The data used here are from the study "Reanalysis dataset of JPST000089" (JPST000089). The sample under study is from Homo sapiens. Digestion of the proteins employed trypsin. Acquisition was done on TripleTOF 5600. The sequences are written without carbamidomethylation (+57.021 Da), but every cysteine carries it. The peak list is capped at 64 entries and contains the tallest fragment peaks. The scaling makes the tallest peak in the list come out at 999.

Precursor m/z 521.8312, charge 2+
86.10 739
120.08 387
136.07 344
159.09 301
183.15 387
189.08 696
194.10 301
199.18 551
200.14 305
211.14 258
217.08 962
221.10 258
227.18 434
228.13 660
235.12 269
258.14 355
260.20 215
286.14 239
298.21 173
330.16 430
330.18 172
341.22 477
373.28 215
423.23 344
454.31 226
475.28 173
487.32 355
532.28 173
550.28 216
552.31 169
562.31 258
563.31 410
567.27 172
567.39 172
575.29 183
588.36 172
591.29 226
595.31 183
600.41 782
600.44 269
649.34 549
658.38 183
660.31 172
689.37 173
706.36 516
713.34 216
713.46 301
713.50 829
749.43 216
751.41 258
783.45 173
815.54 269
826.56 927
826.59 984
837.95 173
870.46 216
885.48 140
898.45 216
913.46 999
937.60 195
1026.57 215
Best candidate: SELLLNILK 98%
Mods: none
Precursor error: +4.3 ppm
Organism: Homo sapiens
Residues whose order the peaks leave open: S1-E2, L8-K9
Matched peaks: 86.10 immonium L/I | 189.08 a2 | 217.08 b2 | 260.20 y2 | 330.16 b3 | 341.22 internal LLN | 373.28 y3 | 454.31 internal LLLN | 487.32 y4 | 600.41 y5 | 713.50 y6 | 783.45 b7 | 826.59 y7 | 937.60 y8-H2O